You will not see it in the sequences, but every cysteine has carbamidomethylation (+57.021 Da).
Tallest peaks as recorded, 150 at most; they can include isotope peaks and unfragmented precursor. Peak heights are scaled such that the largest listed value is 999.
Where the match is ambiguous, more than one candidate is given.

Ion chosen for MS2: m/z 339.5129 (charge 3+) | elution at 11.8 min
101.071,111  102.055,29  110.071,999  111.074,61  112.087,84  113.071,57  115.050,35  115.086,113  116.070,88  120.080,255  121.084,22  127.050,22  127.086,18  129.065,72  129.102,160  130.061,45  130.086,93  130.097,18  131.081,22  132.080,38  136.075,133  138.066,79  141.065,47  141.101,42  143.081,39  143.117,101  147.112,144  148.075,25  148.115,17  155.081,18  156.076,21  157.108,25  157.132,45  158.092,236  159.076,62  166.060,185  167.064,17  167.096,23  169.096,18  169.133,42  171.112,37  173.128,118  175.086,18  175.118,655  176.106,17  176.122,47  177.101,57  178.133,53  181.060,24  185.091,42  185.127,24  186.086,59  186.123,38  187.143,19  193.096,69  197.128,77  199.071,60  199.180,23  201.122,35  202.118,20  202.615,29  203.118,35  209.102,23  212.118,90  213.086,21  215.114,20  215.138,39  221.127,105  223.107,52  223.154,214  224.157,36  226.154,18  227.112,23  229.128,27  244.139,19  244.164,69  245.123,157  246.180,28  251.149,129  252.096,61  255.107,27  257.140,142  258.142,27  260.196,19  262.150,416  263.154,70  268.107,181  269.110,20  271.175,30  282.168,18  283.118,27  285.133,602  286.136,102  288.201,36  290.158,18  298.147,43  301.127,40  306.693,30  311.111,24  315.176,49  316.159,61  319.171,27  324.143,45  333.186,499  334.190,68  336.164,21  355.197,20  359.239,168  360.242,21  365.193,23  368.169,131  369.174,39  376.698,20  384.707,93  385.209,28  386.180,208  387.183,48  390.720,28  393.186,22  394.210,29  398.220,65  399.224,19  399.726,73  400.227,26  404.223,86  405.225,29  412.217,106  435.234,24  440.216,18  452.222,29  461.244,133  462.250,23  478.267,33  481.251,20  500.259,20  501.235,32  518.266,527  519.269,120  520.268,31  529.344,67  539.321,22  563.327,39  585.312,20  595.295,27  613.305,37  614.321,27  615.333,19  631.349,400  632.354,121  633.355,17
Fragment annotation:
175.118 y_1+ +R
262.150 y_2+ +S
333.186 y_3+ +A
167.096 y_3++
404.223 y_4+ +A
202.615 y_4++
461.244 y_5+ +G
518.266 y_6+ +G
631.349 y_7+ +I
384.707 y_8++ +H
386.180 b_3+ +TFH
613.305 b_6+ +IGG
157.108 y_1-H2O+
158.092 y_1-NH3+
244.139 y_2-H2O+
245.123 y_2-NH3+
315.176 y_3-H2O+
316.159 y_3-NH3+
500.259 y_6-H2O+
501.235 y_6-NH3+
614.321 y_7-NH3+
368.169 b_3-H2O+
481.251 b_4-H2O+
595.295 b_6-H2O+
221.127 a_2+
585.312 a_6+
101.071 internal GA-CO
115.050 internal GG
115.086 internal AA-CO
129.065 internal GA
131.081 internal AS-CO
141.065 internal AS-H2O
143.081 internal AA
143.117 internal IG-CO
159.076 internal AS
171.112 internal IG
186.086 internal GGA
223.154 internal HI-CO
251.149 internal HI
257.140 internal FH-CO
285.133 internal FH
365.193 internal HIGG
398.220 internal FHI
110.071 imm(H)
112.087 imm(R-NH3)
120.080 imm(F)
111.074 imm(H) iso1
121.084 imm(F) iso1
176.122 y_1+ iso1
224.157 internal HI-CO iso1
258.142 internal FH-CO iso1
263.154 y_2+ iso1
286.136 internal FH iso1
334.190 y_3+ iso1
369.174 b_3-H2O+ iso1
385.209 y_8++ iso1
387.183 b_3+ iso1
399.224 internal FHI iso1
405.225 y_4+ iso1
462.250 y_5+ iso1
519.269 y_6+ iso1
520.268 y_6+ iso2
632.354 y_7+ iso1
633.355 y_7+ iso2
Interpretation: TFHIGGAASR 99%
Monoisotopic mass: 1015.5199 Da | Mass error: -3.0 ppm | Cleavages seen: 8 of 9 | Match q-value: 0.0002 | Precursor neutral mass: 1015.517 Da | Residues the ladder does not order: T1-F2

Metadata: The digest was prepared with trypsin. The fragmentation method was HCD, and the measurements were made on Q Exactive HF.